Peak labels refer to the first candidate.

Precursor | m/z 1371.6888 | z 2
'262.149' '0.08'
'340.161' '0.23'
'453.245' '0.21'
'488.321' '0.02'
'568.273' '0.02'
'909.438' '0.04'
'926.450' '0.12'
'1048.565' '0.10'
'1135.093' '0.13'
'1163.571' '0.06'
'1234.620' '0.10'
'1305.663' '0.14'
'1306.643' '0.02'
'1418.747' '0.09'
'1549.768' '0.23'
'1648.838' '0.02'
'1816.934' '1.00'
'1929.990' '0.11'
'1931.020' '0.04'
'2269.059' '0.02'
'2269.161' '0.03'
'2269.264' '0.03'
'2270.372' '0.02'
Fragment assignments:
mz,ion
262.149,y2+
488.321,y4+
1048.565,y9+
1163.571,y10+
1234.620,y11+
1305.663,y12+
1418.747,y13+
1549.768,y14+
1648.838,y15+
1816.934,y17+
1929.990,y18+
2269.161,y21+
1135.093,y21++
926.450,b9+
909.438,b9-NH3+
1306.643,b13-H2O+
340.161,PNQ internal
453.245,LPNQ internal
First choice: DSTGLPNQLPAVMLAADNNANFLISR (90%)
Molecular formula: C118H192N34O39S | Precursor error: -6.4 ppm | Intensity explained: 96% | Bonds covered: 12 of 25 | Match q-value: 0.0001 | From protein: Protein OrfX2/OrfX3/P47 domain-containing protein (PP_2006, Q88LC9) | Residues: 276-301 | Observed mass: 2741.363 Da | Order not fixed by the main ion series: D1-L5, P6-Q8, P10-A11, N18-F22, S25-R26

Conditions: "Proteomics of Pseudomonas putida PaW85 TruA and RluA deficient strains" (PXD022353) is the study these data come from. Sample from Pseudomonas putida KT2440. Conditions of this sample: strain: PaW85 (KT2440 isogenic); material: whole cells; genotype: wild type; medium: M9 glucose + casamino acids; time: mid-log phase. The protease here was trypsin. The instrument used was LTQ Orbitrap XL.